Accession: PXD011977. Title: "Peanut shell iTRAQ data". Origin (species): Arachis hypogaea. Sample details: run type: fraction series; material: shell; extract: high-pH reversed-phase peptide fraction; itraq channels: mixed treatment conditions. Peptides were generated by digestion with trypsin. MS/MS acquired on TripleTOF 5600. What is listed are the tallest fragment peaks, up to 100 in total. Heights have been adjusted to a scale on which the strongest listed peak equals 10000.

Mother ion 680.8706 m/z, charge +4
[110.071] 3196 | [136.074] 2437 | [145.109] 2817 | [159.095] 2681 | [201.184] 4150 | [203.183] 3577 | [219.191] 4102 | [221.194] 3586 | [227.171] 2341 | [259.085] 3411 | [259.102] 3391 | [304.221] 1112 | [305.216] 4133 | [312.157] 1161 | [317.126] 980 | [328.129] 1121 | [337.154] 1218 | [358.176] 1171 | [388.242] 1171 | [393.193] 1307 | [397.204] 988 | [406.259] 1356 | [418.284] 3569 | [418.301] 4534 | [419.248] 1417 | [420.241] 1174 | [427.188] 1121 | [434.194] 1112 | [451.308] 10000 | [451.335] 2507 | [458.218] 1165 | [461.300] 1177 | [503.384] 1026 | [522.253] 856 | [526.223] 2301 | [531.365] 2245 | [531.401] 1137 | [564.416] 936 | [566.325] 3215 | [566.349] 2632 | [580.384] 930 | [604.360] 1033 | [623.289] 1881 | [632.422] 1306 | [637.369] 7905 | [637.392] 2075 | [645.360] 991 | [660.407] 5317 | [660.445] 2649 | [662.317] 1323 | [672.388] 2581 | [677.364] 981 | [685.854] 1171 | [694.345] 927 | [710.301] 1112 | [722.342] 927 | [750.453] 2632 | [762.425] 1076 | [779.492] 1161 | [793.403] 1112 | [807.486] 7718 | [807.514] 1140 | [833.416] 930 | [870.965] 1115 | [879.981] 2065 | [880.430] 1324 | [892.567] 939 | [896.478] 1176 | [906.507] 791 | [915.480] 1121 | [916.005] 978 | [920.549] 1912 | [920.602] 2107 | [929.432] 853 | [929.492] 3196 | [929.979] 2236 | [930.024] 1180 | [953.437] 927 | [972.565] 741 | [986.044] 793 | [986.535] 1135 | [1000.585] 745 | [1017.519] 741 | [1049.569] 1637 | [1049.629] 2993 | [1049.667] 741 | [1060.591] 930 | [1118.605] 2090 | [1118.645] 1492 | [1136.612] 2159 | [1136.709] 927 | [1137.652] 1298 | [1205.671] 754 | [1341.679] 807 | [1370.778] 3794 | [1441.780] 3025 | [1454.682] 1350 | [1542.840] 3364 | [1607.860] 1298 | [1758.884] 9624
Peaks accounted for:
566.349 → y(2)
637.392 → y(3)
750.453 → y(4)
418.301 → b(1)
807.486 → b(4)
1049.629 → b(6)
1370.778 → b(9)
1441.780 → b(10)
1542.840 → b(11)
879.981 → b(13)^2
929.492 → b(14)^2
986.044 → b(15)^2
1118.645 → b(7)-18
870.965 → b(13)-18^2
503.384 → a(2)
632.422 → a(3)
393.193 → int(SPHA)
110.071 → immonium H
305.216 → intact tag
Peptide call: [+304.2054]-LLEFLESPHATTDVLLADK[+304.2054]
Confidence in the match: confident
Competing matches: none in contention
Modifications: an iTRAQ 8-plex tag on the N-terminus and an iTRAQ 8-plex tag on K19
Error: -26.6 ppm
Cleavages seen: 11 of 18
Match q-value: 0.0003
Observed mass: 2719.453 Da
Order not shown by the fragments: L2-F4, L5-E6, S7-H9, T12-D13, D18-K19